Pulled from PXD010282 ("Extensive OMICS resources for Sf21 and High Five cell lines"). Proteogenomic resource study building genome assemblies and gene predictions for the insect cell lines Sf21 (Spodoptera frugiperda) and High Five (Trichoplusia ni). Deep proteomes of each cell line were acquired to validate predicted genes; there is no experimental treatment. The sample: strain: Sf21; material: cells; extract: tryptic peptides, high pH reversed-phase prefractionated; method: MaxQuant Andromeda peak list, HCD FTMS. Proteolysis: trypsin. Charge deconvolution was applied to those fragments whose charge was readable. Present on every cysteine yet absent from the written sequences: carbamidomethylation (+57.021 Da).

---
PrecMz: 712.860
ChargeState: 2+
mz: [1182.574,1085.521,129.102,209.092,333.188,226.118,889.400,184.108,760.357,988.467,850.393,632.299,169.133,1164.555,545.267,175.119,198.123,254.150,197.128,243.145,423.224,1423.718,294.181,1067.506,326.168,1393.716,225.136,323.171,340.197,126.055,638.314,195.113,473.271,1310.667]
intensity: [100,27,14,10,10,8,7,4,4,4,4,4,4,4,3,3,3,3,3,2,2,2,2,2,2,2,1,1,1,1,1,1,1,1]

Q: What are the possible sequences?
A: NKPPVEQSPDSAR [confident, 99%]

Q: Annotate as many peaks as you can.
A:
175.119  y1
333.188  y3
545.267  y5
632.299  y6
760.357  y7
889.400  y8
988.467  y9
1085.521  y10
1182.574  y11
1310.667  y12
243.145  b2
340.197  b3
1067.506  y10-H2O
1164.555  y11-H2O
225.136  b2-H2O
226.118  b2-NH3
323.171  b3-NH3
169.133  internal-PV-CO
195.113  internal-PP
197.128  internal-PV
294.181  internal-PPV
326.168  internal-PVE
423.224  internal-PPVE
638.314  internal-PPVEQS